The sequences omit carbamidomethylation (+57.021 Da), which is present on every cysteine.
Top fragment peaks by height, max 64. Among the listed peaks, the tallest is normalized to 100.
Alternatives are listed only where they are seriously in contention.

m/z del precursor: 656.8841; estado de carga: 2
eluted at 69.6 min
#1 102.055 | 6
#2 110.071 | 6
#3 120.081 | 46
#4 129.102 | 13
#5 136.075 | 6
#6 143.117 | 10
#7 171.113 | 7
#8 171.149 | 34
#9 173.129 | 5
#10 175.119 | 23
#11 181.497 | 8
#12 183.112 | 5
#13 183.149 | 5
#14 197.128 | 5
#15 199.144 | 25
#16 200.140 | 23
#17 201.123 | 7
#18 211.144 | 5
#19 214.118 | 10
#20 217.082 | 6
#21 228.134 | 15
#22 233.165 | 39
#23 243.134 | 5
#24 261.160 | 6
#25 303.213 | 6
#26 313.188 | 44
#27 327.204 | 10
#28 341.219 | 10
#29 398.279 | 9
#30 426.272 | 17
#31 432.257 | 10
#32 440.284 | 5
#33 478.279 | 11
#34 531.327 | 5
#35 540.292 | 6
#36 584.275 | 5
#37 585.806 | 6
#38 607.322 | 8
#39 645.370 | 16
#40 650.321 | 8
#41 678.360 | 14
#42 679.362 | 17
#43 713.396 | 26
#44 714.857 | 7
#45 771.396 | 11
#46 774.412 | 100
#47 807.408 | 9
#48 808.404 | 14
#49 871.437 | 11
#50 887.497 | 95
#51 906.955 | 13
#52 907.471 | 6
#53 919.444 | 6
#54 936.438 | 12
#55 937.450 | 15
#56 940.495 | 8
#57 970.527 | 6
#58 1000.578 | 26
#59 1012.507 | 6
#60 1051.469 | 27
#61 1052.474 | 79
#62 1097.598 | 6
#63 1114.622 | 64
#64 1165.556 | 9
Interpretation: VVNLIENVAVSR - 99%
Modifications: none
Monoisotopic mass: 1311.7510 Da
Backbone bonds with an ion: 8 of 11
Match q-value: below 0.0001
From protein: Nucleoporin Nup54 alpha-helical domain-containing protein (TGME49_248500, A0A125YJ23)
Protein's organism: Toxoplasma gondii
Observed mass: 1311.754 Da
Residues whose order the peaks leave open: A9-S11
Ion assignments:
#1 102.055 | 6 [imm. E]
#2 110.071 | 6 [unassigned]
#3 120.081 | 46 [unassigned]
#4 129.102 | 13 [unassigned]
#5 136.075 | 6 [unassigned]
#6 143.117 | 10 [int(VA-CO)]
#7 171.113 | 7 [int(VA)]
#8 171.149 | 34 [a2]
#9 173.129 | 5 [unassigned]
#10 175.119 | 23 [y1]
#11 181.497 | 8 [unassigned]
#12 183.112 | 5 [unassigned]
#13 183.149 | 5 [unassigned]
#14 197.128 | 5 [unassigned]
#15 199.144 | 25 [b2]
#16 200.140 | 23 [int(NL-CO)]
#17 201.123 | 7 [unassigned]
#18 211.144 | 5 [unassigned]
#19 214.118 | 10 [int(VN)]
#20 217.082 | 6 [unassigned]
#21 228.134 | 15 [int(NL)]
#22 233.165 | 39 [unassigned]
#23 243.134 | 5 [int(IE)]
#24 261.160 | 6 [unassigned]
#25 303.213 | 6 [unassigned]
#26 313.188 | 44 [b3]
#27 327.204 | 10 [int(VNL)]
#28 341.219 | 10 [int(NLI)]
#29 398.279 | 9 [a4]
#30 426.272 | 17 [b4]
#31 432.257 | 10 [y4]
#32 440.284 | 5 [unassigned]
#33 478.279 | 11 [unassigned]
#34 531.327 | 5 [y5]
#35 540.292 | 6 [unassigned]
#36 584.275 | 5 [unassigned]
#37 585.806 | 6 [unassigned]
#38 607.322 | 8 [unassigned]
#39 645.370 | 16 [y6]
#40 650.321 | 8 [unassigned]
#41 678.360 | 14 [unassigned]
#42 679.362 | 17 [unassigned]
#43 713.396 | 26 [unassigned]
#44 714.857 | 7 [unassigned]
#45 771.396 | 11 [unassigned]
#46 774.412 | 100 [y7]
#47 807.408 | 9 [unassigned]
#48 808.404 | 14 [unassigned]
#49 871.437 | 11 [unassigned]
#50 887.497 | 95 [y8]
#51 906.955 | 13 [unassigned]
#52 907.471 | 6 [unassigned]
#53 919.444 | 6 [unassigned]
#54 936.438 | 12 [unassigned]
#55 937.450 | 15 [unassigned]
#56 940.495 | 8 [unassigned]
#57 970.527 | 6 [unassigned]
#58 1000.578 | 26 [y9]
#59 1012.507 | 6 [unassigned]
#60 1051.469 | 27 [unassigned]
#61 1052.474 | 79 [unassigned]
#62 1097.598 | 6 [y10-NH3]
#63 1114.622 | 64 [y10]
#64 1165.556 | 9 [unassigned]
Apparently also in the isolation window: FLDEEAEGFVR, 2+, precursor 656.32. Ions: 261.160 b2, 478.279 y4, 607.322 y5, 678.360 y6, 1051.469 y9

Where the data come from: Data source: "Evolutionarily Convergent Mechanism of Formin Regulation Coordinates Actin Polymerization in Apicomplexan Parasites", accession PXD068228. The sample is from Toxoplasma gondii ME49. Sample conditions: strain: ME49; extract: in-gel tryptic digest. The proteins had been digested by trypsin. Source instrument: Orbitrap Eclipse.